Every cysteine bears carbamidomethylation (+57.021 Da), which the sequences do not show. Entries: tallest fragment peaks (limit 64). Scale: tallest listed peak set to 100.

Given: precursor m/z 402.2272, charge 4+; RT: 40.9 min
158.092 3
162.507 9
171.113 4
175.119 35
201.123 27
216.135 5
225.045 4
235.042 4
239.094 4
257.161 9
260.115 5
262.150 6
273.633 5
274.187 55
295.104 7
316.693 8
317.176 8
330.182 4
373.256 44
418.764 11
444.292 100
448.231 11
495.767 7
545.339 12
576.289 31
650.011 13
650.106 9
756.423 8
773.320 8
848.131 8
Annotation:
* 444.292 = y(4)
* 274.187 = y(2)
* 373.256 = y(3)
* 175.119 = y(1)
* 545.339 = y(5)
* 257.161 = y(2)-17
* 216.135 = b(2)
* 171.113 = internal AV
* 158.092 = y(1)-17
Top hit: SKWKQAFNATAVVR
Confidence in the match: secure, 99%
Modifications: none | Elemental formula: C73H116N22O19 | Precursor mass error: +0.6 ppm | Explained intensity: 58% | Bonds covered: 6 of 13 | Neutral mass: 1604.880 Da

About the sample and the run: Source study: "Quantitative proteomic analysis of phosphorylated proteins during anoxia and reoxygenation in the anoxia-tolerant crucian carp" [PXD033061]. The analysed material came from Carassius carassius. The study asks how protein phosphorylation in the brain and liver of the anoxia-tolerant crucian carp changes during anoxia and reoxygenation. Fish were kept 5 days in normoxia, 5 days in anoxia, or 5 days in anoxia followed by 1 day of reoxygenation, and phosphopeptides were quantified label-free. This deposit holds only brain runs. Brain tissue lysed, acetone-precipitated, reduced, alkylated and trypsin-digested; phosphopeptides enriched on TiO2; nano-LC C18 50 cm, 180 min gradient; Q Exactive data-dependent top-10 HCD, label-free quantitation. Sample conditions: material: brain; extract: phosphopeptides (TiO2 enrichment). Proteolytic enzyme: trypsin. The peptides were measured on Q Exactive.